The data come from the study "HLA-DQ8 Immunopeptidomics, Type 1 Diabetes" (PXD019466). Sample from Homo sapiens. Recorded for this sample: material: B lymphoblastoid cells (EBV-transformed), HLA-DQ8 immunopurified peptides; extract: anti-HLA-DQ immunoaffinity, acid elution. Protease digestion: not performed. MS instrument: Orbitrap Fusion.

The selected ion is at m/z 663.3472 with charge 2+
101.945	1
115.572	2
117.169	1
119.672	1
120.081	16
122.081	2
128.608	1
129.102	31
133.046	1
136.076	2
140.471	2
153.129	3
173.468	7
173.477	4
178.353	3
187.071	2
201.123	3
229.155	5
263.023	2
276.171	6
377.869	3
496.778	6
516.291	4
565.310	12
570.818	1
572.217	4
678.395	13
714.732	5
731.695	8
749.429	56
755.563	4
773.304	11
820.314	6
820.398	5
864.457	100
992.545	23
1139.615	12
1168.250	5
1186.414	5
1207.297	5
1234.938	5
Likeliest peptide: ADFKDALARVYG [0.99]
Modified residues: none
Formula: C60H92N16O18
Monoisotopic mass: 1324.6776 Da
Mass error: +1.7 ppm
Bond coverage: 6 of 11
From protein: Ribonuclease T2 (RNASET2, O00584)
Species: Homo sapiens
Precursor neutral mass: 1324.680 Da
Order taken from the database: A1-D2, A8-G12
Marked peaks:
- 120.081: immonium F
- 136.076: immonium Y
- 187.071: b2
- 276.171: FK internal
- 496.778: y9++
- 565.310: y5
- 678.395: y6
- 749.429: y7
- 864.457: y8
- 992.545: y9
- 1139.615: y10